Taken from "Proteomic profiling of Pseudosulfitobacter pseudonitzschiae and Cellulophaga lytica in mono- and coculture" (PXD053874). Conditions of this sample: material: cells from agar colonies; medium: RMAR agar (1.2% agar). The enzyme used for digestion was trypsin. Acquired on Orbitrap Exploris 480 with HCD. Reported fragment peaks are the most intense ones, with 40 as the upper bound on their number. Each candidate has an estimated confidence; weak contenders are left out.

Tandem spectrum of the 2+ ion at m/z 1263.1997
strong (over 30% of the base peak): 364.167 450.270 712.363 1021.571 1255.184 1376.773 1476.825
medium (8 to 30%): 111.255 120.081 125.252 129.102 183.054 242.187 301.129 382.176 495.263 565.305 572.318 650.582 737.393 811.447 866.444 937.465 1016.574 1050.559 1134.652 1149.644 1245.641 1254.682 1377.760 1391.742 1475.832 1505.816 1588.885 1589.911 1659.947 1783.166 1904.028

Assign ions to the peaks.
450.270: y4, 565.305: y5 +D, 712.363: y6 +F, 811.447: y7 +V, 1021.571: y9 +PL, 1134.652: y10 +L, 1376.773: y12 +NQ, 1475.832: y13 +V, 1588.885: y14 +L, 1659.947: y15 +A, 382.176: b3 +FSF, 495.263: b4 +L, 737.393: b6 +KN, 866.444: b7 +E, 937.465: b8 +A, 1050.559: b9 +L, 1149.644: b10 +V, 1391.742: b12 +NQ, 129.102: y1-H2O, 364.167: b3-H2O, 1245.641: b11-H2O, 1254.682: precursor-NH3^2, 242.187: int(LK), 120.081: Imm-F, 1255.184: precursor-NH3^2 isotope

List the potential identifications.
FSFLKNEALVNQLPLVFDGFVK
Match confidence: confident, 99%

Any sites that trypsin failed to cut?
1, namely after K5.

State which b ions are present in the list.
b3, b4, b6, b7, b8, b9, b10 and b12.